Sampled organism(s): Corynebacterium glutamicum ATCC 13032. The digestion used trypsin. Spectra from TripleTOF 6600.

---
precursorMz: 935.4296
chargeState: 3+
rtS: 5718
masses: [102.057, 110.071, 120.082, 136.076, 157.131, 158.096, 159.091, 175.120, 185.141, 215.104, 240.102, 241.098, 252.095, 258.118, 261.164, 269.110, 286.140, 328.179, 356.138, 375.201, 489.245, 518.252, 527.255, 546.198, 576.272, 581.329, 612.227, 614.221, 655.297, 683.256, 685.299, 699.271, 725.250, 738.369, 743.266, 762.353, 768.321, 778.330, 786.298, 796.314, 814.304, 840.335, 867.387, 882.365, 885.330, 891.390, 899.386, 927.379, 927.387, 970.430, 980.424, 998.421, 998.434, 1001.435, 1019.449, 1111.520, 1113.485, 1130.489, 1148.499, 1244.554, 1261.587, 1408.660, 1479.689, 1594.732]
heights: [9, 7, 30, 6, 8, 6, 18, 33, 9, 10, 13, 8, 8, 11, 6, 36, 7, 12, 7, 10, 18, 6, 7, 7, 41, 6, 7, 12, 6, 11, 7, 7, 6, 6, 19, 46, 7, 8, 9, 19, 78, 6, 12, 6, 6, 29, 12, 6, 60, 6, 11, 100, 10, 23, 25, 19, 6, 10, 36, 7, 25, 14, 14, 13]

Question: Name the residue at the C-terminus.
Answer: Arginine (R)

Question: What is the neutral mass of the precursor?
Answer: Evaluating 3 × (m/z − 1.00728) gives 2803.267 Da.

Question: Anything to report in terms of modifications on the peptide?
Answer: None.

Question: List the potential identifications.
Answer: MHSEEEALAIVDAFLEQEWSNAER
ID confidence: 99%

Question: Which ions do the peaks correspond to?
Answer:
ion	m/z
Imm-E	102.057
Imm-H	110.071
Imm-F	120.082
Imm-W	159.091
y1+	175.120
int. VD	215.104
b2+	269.110
int. VDA	286.140
b3+	356.138
y3+	375.201
y4+	489.245
y5+	576.272
b5+	614.221
b6-H2O+	725.250
b6+	743.266
y6+	762.353
b7+	814.304
y7+	891.390
b8+	927.387
a9+	970.430
b9-H2O+	980.424
b9+	998.421
y8-H2O+	1001.435
y8+	1019.449
b10+	1111.520
y9-H2O+	1130.489
y9+	1148.499
y10-NH3+	1244.554
y10+	1261.587
y11+	1408.660
y12+	1479.689
y13+	1594.732